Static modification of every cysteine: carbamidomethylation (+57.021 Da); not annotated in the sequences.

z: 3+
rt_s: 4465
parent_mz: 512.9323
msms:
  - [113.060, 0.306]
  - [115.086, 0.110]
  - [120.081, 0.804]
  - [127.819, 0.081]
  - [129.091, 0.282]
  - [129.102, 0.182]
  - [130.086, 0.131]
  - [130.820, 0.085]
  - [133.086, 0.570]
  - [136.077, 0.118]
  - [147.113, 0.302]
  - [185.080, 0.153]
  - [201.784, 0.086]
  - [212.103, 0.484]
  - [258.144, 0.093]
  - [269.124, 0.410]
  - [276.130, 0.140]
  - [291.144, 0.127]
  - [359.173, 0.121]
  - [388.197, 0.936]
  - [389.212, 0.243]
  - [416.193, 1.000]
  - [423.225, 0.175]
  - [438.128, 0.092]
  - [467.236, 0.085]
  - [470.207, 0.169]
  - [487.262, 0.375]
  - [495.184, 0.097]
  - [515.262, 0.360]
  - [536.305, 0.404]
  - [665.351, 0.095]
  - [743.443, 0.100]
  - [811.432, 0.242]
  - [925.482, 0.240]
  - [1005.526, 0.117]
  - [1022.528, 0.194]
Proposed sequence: PGGGFVPNFQLFEK
Conf.: 99%
Mods: none
Chemical formula: C74H105N17O19
Mass error: -1.4 ppm
Intensity explained: 64%
Cleavages seen: 9 of 13
Taxon: Homo sapiens
Measured neutral mass: 1535.775 Da
Residues whose order the peaks leave open: P1-G3, F9-Q10, F12-E13
Fragment assignments: imm. F (120.081), y1-H2O (129.102), y1-NH3 (130.086), y1 (147.113), b3 (212.103), y2-H2O (258.144), b4 (269.124), internal PNF (359.173), a5 (388.197), b5 (416.193), y3 (423.225), b6 (515.262), y4 (536.305), y6 (811.432), y7 (925.482), y8 (1022.528)

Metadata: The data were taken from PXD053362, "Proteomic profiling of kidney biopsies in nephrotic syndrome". Sample species: Homo sapiens. Recorded for this sample: material: laser-microdissected kidney biopsy tissue (FFPE); clinical group: idiopathic nephrotic syndrome. Cleaved with trypsin. Data were collected with HCD fragmentation on Orbitrap Exploris 480.